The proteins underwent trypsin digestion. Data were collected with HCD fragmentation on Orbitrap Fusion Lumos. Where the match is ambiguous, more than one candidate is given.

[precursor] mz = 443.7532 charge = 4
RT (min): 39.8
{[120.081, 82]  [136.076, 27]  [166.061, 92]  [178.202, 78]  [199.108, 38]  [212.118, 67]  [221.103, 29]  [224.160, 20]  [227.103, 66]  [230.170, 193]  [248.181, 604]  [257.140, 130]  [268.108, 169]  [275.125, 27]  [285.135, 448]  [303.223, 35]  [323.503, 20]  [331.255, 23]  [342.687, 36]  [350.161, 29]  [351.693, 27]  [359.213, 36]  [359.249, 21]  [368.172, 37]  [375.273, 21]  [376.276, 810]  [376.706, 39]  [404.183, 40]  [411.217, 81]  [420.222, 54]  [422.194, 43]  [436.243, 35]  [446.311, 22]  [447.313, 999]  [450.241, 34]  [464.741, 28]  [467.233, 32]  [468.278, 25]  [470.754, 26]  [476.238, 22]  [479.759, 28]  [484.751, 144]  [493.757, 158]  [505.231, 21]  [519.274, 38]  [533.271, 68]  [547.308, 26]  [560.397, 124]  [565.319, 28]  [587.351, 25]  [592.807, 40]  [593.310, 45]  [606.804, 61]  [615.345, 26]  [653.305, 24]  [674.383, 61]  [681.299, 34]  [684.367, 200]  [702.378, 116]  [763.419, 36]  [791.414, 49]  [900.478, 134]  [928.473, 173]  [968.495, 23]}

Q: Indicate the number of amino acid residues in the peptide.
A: 11 residues long.

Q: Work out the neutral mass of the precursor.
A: 1770.984 Da, found by subtracting 1.00728 from the m/z and multiplying the difference by 4.

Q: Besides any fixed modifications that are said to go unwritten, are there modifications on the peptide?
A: The answer is yes: a TMT 6/10/11-plex tag on the N-terminus and a TMT 6/10/11-plex tag on K11.

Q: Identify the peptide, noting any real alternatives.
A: [TMT6plex]-FHHTFSPEIAK[TMT6plex] (99%)

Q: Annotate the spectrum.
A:
Imm-F: 120.081
PE-CO internal: 199.108
y2(2+): 224.160
PE internal: 227.103
tag ion: 230.170
HH internal: 275.125
y1-NH3: 359.249
y1: 376.276
b4(2+): 376.706
y2: 447.313
b5(2+): 450.241
b6-H2O(2+): 484.751
b6(2+): 493.757
y3: 560.397
b8(2+): 606.804
b6-H2O: 968.495

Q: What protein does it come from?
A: Protein disulfide-isomerase A4 (Pdia4, P08003), residues 329 to 339.